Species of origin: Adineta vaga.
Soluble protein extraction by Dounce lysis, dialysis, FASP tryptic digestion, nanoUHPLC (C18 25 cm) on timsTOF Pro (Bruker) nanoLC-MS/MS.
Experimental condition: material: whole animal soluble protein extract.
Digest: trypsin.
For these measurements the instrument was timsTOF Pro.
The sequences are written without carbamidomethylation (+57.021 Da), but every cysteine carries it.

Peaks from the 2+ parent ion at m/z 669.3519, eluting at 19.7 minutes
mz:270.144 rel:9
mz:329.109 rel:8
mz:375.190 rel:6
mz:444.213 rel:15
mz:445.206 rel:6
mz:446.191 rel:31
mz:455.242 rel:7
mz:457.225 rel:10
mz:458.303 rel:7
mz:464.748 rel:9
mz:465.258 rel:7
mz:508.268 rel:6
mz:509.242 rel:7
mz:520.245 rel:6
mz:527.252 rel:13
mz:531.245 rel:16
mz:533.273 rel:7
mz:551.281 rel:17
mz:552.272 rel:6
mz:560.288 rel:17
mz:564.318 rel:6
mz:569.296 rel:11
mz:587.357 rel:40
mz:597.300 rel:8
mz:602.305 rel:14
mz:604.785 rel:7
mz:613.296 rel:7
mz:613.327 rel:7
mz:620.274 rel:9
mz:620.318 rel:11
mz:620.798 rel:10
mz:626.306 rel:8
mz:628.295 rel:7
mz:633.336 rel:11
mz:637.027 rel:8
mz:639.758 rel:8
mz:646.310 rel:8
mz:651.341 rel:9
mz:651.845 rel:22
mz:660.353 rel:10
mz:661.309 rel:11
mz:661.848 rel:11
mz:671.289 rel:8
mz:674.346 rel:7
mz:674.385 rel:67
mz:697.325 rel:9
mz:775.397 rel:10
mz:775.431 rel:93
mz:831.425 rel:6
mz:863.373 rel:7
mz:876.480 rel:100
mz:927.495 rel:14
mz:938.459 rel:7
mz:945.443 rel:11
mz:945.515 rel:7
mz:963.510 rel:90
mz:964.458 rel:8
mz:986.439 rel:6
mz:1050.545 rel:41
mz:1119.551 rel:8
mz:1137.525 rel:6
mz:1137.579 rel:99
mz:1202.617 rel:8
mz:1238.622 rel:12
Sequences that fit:
1) VTSSSTTSEVIAR (almost certain, 99%)
Elemental formula: C54H96N16O23 | Calculated mass: 1336.6834 Da | Precursor error: +4.4 ppm | Bond coverage: 9 of 12 | Measured neutral mass: 1336.689 Da
Ions assigned:
mz:270.144 rel:9 ion:b3-H2O
mz:329.109 rel:8 ion:none
mz:375.190 rel:6 ion:b4
mz:444.213 rel:15 ion:b5-H2O
mz:445.206 rel:6 ion:none
mz:446.191 rel:31 ion:none
mz:455.242 rel:7 ion:none
mz:457.225 rel:10 ion:none
mz:458.303 rel:7 ion:y4
mz:464.748 rel:9 ion:none
mz:465.258 rel:7 ion:none
mz:508.268 rel:6 ion:none
mz:509.242 rel:7 ion:none
mz:520.245 rel:6 ion:none
mz:527.252 rel:13 ion:none
mz:531.245 rel:16 ion:none
mz:533.273 rel:7 ion:none
mz:551.281 rel:17 ion:none
mz:552.272 rel:6 ion:none
mz:560.288 rel:17 ion:y11-H2O++
mz:564.318 rel:6 ion:none
mz:569.296 rel:11 ion:y11++
mz:587.357 rel:40 ion:y5
mz:597.300 rel:8 ion:none
mz:602.305 rel:14 ion:none
mz:604.785 rel:7 ion:none
mz:613.296 rel:7 ion:none
mz:613.327 rel:7 ion:none
mz:620.274 rel:9 ion:none
mz:620.318 rel:11 ion:none
mz:620.798 rel:10 ion:none
mz:626.306 rel:8 ion:none
mz:628.295 rel:7 ion:none
mz:633.336 rel:11 ion:none
mz:637.027 rel:8 ion:none
mz:639.758 rel:8 ion:none
mz:646.310 rel:8 ion:b7-H2O
mz:651.341 rel:9 ion:none
mz:651.845 rel:22 ion:none
mz:660.353 rel:10 ion:prec-H2O++
mz:661.309 rel:11 ion:none
mz:661.848 rel:11 ion:none
mz:671.289 rel:8 ion:none
mz:674.346 rel:7 ion:none
mz:674.385 rel:67 ion:y6
mz:697.325 rel:9 ion:none
mz:775.397 rel:10 ion:none
mz:775.431 rel:93 ion:y7
mz:831.425 rel:6 ion:none
mz:863.373 rel:7 ion:none
mz:876.480 rel:100 ion:y8
mz:927.495 rel:14 ion:none
mz:938.459 rel:7 ion:none
mz:945.443 rel:11 ion:none
mz:945.515 rel:7 ion:y9-H2O
mz:963.510 rel:90 ion:y9
mz:964.458 rel:8 ion:none
mz:986.439 rel:6 ion:none
mz:1050.545 rel:41 ion:y10
mz:1119.551 rel:8 ion:y11-H2O
mz:1137.525 rel:6 ion:none
mz:1137.579 rel:99 ion:y11
mz:1202.617 rel:8 ion:none
mz:1238.622 rel:12 ion:y12